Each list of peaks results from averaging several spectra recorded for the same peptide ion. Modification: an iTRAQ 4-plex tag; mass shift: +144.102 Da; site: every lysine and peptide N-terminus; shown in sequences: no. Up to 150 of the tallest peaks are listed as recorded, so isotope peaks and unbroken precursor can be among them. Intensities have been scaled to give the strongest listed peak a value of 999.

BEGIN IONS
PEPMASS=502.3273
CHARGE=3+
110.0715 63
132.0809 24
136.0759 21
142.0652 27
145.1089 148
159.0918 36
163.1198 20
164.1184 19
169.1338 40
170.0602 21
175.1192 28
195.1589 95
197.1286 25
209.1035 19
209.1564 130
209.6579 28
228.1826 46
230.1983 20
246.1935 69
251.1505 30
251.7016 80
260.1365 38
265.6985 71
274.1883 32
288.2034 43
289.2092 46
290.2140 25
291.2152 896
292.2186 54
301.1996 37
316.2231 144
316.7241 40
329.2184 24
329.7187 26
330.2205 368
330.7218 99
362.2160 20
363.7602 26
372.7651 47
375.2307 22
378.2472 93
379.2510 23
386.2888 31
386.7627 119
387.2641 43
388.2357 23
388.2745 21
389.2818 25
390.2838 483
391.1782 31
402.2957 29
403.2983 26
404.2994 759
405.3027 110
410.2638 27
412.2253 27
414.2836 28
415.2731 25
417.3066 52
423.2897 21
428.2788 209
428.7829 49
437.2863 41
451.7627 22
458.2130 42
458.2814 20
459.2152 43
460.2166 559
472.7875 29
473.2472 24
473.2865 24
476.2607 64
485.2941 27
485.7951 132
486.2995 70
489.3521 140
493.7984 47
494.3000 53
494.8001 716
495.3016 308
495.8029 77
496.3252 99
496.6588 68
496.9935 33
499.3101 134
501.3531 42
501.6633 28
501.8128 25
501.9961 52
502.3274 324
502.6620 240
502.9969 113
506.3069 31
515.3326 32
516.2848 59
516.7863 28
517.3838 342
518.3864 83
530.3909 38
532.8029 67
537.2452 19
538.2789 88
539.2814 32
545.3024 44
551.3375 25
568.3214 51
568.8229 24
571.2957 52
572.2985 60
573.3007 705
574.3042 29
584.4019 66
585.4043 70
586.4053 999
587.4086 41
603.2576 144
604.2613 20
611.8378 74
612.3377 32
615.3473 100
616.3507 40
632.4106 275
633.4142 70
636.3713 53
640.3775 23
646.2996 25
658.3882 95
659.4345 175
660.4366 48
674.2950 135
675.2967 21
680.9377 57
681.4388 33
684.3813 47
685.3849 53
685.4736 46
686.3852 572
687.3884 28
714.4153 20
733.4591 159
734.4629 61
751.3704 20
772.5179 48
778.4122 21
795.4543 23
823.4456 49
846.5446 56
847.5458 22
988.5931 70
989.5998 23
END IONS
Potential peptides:
1. KIELTDILK (confidence 99%)
Mods: only the fixed ones; Calculated mass: 1503.9602 Da; Bond coverage: 8 of 8; Source protein: Trophozoite exported protein 1 (TEX1, Q6LFN2); Order not fixed by the main ion series: none
Peak assignments: [(145.1089, "whole tag"), (209.1564, "b1++"), (209.6579, "b1++ M+1"), (265.6985, "b2++"), (274.1883, "y1-NH3"), (291.2152, "y1"), (292.2186, "y1 M+1"), (330.2205, "b3++"), (330.7218, "b3++ M+1"), (378.2472, "b4-NH3++"), (386.2888, "y2-H2O"), (386.7627, "b4++"), (387.2641, "b4++ M+1"), (404.2994, "y2"), (405.3027, "y2 M+1"), (417.3066, "b1"), (428.2788, "b5-H2O++"), (428.7829, "b5-H2O++ M+1"), (437.2863, "b5++"), (459.2152, "int ELTD"), (485.7951, "b6-H2O++"), (486.2995, "b6-H2O++ M+1"), (494.8001, "b6++"), (495.3016, "b6++ M+1"), (495.8029, "b6++ M+2"), (496.3252, "parent-H2O+++"), (496.6588, "parent-H2O+++ M+1"), (496.9935, "parent-H2O+++ M+2"), (502.3274, "parent+++"), (502.6620, "parent+++ M+1"), (502.9969, "parent+++ M+2"), (517.3838, "y3"), (518.3864, "y3 M+1"), (530.3909, "b2"), (551.3375, "b7++"), (632.4106, "y4"), (633.4142, "y4 M+1"), (659.4345, "b3"), (660.4366, "b3 M+1"), (733.4591, "y5"), (734.4629, "y5 M+1"), (772.5179, "b4"), (846.5446, "y6"), (847.5458, "y6 M+1"), (988.5931, "b6"), (989.5998, "b6 M+1")]

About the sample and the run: The sample was sourced from Plasmodium falciparum. These are HCD spectra.